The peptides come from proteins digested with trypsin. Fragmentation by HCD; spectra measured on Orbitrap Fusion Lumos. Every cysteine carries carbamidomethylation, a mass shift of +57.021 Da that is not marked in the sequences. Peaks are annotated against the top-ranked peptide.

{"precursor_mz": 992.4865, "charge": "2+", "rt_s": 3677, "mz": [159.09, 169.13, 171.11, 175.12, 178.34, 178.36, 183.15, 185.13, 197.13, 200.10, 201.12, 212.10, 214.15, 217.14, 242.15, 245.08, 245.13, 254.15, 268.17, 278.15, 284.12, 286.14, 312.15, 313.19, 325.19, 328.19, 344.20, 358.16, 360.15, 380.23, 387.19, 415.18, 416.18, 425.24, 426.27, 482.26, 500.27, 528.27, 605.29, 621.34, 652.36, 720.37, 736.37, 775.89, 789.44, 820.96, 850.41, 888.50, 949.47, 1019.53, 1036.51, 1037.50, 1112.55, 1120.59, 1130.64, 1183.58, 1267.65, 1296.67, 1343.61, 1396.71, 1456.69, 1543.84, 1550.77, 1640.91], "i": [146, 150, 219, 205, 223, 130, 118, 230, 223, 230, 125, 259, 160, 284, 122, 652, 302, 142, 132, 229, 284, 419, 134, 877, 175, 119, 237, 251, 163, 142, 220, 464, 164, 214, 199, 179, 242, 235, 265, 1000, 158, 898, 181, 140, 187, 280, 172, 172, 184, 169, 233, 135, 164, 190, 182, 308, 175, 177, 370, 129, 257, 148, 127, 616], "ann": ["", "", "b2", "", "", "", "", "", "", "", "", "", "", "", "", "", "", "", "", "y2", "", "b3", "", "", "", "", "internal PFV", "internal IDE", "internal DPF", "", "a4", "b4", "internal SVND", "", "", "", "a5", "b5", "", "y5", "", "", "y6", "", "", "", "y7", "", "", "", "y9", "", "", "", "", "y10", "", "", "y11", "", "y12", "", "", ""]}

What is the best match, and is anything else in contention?
GIDEIICFSVNDPFVMK (confidence 99%)

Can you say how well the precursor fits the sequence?
Theory gives m/z 992.4814; the error is then +5.2 ppm.

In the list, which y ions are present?
y2, y5, y6, y7, y9, y10, y11 and y12.

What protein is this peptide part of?
Peroxiredoxin-2C (PRXIIC, Q9SRZ4), residues 70 to 86 (other genes whose proteins hold it: 5).